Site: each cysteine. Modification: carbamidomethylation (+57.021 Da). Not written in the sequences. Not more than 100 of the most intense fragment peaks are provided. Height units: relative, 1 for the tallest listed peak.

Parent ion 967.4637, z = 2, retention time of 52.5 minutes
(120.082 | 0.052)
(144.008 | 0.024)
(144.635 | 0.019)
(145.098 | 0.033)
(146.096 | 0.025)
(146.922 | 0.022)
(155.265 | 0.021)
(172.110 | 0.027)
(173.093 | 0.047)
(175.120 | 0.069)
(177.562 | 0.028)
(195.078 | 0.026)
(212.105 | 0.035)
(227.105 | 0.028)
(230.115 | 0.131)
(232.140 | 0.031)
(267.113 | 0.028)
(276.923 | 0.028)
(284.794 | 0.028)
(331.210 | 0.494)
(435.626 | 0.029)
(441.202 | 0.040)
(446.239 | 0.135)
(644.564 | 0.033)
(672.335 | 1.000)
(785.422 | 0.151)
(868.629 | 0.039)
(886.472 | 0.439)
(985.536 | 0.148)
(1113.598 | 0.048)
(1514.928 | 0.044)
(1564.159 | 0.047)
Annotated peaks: y6 = 672.335, y3 = 331.210, y8 = 886.472, y7 = 785.422, y9 = 985.536, y4 = 446.239, b3 = 230.115, y1 = 175.120, imm. F = 120.082, y10 = 1113.598, b2 = 173.093, int(PEDV) = 441.202, b3-H2O = 212.105, a2 = 145.098, y2 = 232.140, int(PE) = 227.105
Putative IDs:
* TAGAEEDFQVTLPEDVGR - 99%
PTMs: none | Precursor mass error: +3.3 ppm | Explained intensity: 86% | Cleavages seen: 11 of 17 | Protein's organism: Homo sapiens | Order not shown by the fragments: T1-A2, A4-F8, P13-E14

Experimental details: In terms of species, the sample is from Homo sapiens. Peptide fragmentation: HCD.